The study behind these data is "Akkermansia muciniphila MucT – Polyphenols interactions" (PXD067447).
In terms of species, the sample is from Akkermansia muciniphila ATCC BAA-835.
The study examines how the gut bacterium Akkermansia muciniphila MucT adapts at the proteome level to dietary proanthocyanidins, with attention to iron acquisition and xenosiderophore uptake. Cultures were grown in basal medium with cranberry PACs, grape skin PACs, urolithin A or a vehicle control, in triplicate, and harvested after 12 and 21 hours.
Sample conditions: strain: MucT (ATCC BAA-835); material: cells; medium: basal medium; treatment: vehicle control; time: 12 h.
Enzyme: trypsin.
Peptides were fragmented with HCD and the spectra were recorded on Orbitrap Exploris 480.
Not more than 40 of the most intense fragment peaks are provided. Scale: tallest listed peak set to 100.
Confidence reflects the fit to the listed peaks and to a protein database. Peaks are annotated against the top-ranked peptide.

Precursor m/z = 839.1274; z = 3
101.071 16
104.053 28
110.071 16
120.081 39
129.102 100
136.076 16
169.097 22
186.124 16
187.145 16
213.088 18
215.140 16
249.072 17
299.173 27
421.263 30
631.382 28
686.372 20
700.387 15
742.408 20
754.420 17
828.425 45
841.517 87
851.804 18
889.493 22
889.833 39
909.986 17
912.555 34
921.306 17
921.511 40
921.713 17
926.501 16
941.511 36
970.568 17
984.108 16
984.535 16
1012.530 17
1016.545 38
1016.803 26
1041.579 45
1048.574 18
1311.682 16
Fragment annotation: y1-H2O (129.102) | y9 (841.517) | immonium F (120.081) | y10 (912.555) | y9^2 (421.263) | immonium M (104.053) | y7 (631.382) | b7-H2O (754.420) | y2-H2O (186.124)
Leading candidate: LMIDVLSLFPDMVEAPLGGSILGK
ID confidence: low, 60%
Neutral mass: 2514.360 Da